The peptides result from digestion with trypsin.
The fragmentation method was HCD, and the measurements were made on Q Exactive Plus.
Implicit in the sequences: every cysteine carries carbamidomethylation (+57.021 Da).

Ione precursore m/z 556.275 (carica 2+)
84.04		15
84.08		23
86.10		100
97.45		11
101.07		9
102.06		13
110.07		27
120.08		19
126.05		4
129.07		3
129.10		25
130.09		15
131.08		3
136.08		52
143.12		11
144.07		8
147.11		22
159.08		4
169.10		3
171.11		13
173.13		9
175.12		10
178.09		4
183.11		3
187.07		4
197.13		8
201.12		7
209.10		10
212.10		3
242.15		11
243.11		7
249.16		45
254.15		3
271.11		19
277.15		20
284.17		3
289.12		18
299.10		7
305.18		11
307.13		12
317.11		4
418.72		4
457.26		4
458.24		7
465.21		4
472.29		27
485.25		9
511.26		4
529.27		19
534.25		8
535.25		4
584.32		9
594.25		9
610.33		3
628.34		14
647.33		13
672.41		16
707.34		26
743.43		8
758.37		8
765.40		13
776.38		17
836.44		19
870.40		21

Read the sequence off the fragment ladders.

Charge 2+ and m/z 556.275 put the neutral mass of the precursor at 1110.535 Da.

With water plus a proton (19.018) as the starting point, the y ladder from the C-terminus reads:
y1 147.11: +128.09 = K
y3 305.18: +158.07 = possibly A + S, or G + T (order not shown)
y4 465.21: +160.03 = C(+57.02)
y5 594.25: +129.04 = E
y6 707.34: +113.09 = L/I
y7 870.40: +163.06 = Y
Mass difference, last y ion to MH+: 241.14 = possibly L/I + Q (order not shown)

The b-ion series, read from the N-terminus, with a start of 1.007 (one proton):
b 129.07: +128.06 = possibly Q, or A + G (order not shown)
b 242.15: +113.08 = L/I
b 647.33: +405.18 = a gap that this step does not resolve

From these steps alone: {128.06}LYLEC{158.07}K. L is written for L/I.

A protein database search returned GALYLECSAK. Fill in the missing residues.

128.06: GA, 128.059 by calculation
158.07: SA, 158.069 by calculation
Total: 1110.538 Da calculated, 1110.535 Da from the precursor.

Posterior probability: 0.99
Ions assigned:
86.10  imm(L/I)
136.08  imm(Y)
707.34  y6
129.10  y1-H2O
84.08  imm(K-NH3)
147.11  y1
870.40  y7
289.12  y5-NH3++
84.04  imm(E-H2O)
130.09  y1-NH3
647.33  b6
102.06  imm(E)
242.15  b3
305.18  y3
101.07  a2
594.25  y5
201.12  y2-NH3
465.21  y4
129.07  b2